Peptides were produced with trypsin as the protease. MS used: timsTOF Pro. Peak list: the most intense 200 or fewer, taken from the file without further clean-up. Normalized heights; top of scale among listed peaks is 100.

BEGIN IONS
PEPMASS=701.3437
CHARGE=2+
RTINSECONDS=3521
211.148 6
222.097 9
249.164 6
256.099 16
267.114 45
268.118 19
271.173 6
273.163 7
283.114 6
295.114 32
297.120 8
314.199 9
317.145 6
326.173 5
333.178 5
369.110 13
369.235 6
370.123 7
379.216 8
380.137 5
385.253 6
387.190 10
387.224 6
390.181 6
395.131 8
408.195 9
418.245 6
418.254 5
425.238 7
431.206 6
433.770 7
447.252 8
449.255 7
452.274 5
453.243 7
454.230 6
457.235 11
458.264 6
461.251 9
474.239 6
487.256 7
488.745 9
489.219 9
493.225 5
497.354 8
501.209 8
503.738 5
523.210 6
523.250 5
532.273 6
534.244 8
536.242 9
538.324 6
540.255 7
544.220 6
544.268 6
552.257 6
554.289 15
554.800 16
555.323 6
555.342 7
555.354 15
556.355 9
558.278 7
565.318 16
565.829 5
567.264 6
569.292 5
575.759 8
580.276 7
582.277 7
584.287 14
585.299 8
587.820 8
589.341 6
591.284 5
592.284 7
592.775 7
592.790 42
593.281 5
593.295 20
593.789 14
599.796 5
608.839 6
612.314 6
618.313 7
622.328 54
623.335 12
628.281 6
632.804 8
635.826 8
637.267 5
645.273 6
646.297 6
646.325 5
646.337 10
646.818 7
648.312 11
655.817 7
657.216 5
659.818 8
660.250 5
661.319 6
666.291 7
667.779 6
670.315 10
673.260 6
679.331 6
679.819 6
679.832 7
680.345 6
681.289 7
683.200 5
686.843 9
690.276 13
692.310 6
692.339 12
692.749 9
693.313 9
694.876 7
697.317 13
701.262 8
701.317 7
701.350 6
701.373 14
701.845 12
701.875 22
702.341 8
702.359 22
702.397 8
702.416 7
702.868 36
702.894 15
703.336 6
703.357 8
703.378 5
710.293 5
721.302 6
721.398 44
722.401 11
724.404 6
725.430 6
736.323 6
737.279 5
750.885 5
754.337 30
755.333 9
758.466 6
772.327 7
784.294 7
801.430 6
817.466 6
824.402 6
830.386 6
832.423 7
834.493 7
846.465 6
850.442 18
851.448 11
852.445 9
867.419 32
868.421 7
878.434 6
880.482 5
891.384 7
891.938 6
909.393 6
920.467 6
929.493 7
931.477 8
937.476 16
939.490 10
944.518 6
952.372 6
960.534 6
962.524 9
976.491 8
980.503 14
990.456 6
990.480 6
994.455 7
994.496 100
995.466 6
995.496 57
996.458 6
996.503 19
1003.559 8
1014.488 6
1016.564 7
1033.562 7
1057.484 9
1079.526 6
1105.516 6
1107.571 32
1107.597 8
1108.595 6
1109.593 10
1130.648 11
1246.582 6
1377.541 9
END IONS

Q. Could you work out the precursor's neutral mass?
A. Computed: 1400.673 Da. Method: (m/z − 1.00728) × 2.

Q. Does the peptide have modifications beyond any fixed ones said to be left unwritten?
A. No modifications to list.

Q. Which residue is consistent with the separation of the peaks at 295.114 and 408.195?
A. A residue mass of 113.084, that of leucine or isoleucine (L/I), matches the observed gap of 113.081.

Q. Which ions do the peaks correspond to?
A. 565.318 is y_4; 622.328 is y_5; 721.398 is y_6; 850.442 is y_7; 937.476 is y_8; 994.496 is y_9; 1107.571 is y_10; 554.289 is y_10(2+); 635.826 is y_11(2+); 295.114 is b_2; 408.195 is b_3; 552.257 is b_5; 681.289 is b_6; 271.173 is y_2-NH3; 832.423 is y_7-H2O; 976.491 is y_9-H2O; 488.745 is y_9-H2O(2+); 390.181 is b_3-H2O; 534.244 is b_5-H2O; 267.114 is a_2; 692.339 is p-H2O(2+); 387.190 is internal IGSE; 268.118 is a_2 M+1; 623.335 is y_5 M+1; 722.401 is y_6 M+1; 851.448 is y_7 M+1; 852.445 is y_7 M+2; 995.496 is y_9 M+1; 996.503 is y_9 M+2

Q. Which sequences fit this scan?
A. MYIGSEVGNYLR (prob. 0.99)

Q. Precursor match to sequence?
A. The theoretical value, m/z 701.3452, yields a relative error of -2.1 ppm.

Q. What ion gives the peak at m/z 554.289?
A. The ion y_10(2+) gives the peak at m/z 554.289; it corresponds to the last 10 residues (IGSEVGNYLR), charge 2+.

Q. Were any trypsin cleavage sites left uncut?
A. It has none.